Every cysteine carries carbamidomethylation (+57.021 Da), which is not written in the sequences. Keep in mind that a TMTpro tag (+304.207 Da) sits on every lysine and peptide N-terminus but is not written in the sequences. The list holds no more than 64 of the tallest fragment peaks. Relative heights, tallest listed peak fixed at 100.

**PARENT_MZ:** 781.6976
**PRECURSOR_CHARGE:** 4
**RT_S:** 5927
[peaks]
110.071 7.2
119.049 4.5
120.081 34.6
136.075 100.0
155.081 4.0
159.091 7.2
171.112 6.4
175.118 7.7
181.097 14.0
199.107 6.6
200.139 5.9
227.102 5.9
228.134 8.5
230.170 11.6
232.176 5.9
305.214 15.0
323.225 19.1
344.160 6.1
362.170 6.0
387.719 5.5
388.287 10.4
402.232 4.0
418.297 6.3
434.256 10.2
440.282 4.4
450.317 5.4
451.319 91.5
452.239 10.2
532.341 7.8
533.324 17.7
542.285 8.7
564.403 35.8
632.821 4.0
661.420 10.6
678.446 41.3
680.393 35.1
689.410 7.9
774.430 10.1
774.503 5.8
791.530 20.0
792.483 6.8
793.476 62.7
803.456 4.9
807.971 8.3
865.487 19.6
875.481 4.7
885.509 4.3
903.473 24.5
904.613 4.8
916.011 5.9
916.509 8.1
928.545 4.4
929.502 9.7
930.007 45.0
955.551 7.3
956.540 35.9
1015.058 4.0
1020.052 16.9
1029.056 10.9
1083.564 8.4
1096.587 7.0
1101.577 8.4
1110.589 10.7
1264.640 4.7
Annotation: y1 (451.319) | y2 (564.403) | y3 (678.446) | y4 (791.530) | y5 (904.613) | b1 (434.256) | b2 (533.324) | b3 (680.393) | b4 (793.476) | b5 (956.540) | b8++ (807.971) | b9++ (865.487) | b10++ (930.007) | b12++ (1029.056) | b13++ (1110.589) | y3-NH3 (661.420) | y4-NH3 (774.503) | b12-H2O++ (1020.052) | b13-H2O++ (1101.577) | a5 (928.545) | int PT-CO (171.112) | int PT-H2O (181.097) | int PT (199.107) | int LN-CO (200.139) | int PE (227.102) | int LN (228.134) | int PTY-H2O (344.160) | int PTY (362.170) | int PEKD (774.430) | int PEKDE (903.473) | immonium F (120.081) | immonium Y (136.075) | whole tag (305.214)
Putative IDs:
- Q(deam)VFLYPEKDEPTYILNIK [99%]
Calculated mass: 3122.7725 Da; Mass error: -3.6 ppm; Share of listed intensity explained: 77%; Cleavages seen: 14 of 17; From protein: Apolipoprotein B-100 (APOB, P04114); Location: 140-157; Organism: Homo sapiens; Precursor neutral mass: 3122.761 Da; Order not fixed by the main ion series: P6-K8, P11-T12

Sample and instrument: The biological material was derived from Homo sapiens. The protease used was trypsin. Instrument used: Orbitrap Exploris 480. Fragmentation used: HCD.